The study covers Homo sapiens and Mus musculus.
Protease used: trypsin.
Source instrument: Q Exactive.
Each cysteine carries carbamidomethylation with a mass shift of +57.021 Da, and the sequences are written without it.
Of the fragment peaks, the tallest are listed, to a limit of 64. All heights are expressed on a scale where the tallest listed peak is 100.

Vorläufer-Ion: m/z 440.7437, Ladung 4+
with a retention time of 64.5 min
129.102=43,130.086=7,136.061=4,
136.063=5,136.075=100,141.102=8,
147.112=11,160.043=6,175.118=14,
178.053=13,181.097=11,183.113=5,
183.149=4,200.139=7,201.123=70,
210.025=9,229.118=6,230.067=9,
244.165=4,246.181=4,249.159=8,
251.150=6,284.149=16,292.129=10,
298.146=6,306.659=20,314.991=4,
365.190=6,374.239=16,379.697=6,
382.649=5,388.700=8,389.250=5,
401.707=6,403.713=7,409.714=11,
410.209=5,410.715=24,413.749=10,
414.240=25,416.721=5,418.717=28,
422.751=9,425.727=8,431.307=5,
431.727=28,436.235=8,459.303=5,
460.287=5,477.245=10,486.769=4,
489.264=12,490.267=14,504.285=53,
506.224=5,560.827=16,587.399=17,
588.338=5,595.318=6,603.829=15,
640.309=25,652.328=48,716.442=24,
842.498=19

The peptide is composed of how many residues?
Peptide length = 15 residues.

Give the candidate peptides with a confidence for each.
SGKGFYIYQEGVKRK - 0.99

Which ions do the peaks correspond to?
136.075 -> Imm-Y; 504.285 -> y8++; 129.102 -> y1-H2O+; 414.240 -> y7-NH3++; 640.309 -> b6+; 716.442 -> y6+; 587.399 -> y5+; 560.827 -> y9++; 147.112 -> y1+; 477.245 -> b5+; 413.749 -> y7-H2O++; 422.751 -> y7++; 436.235 -> precursor-H2O++++; 130.086 -> y1-NH3+; 431.307 -> y3+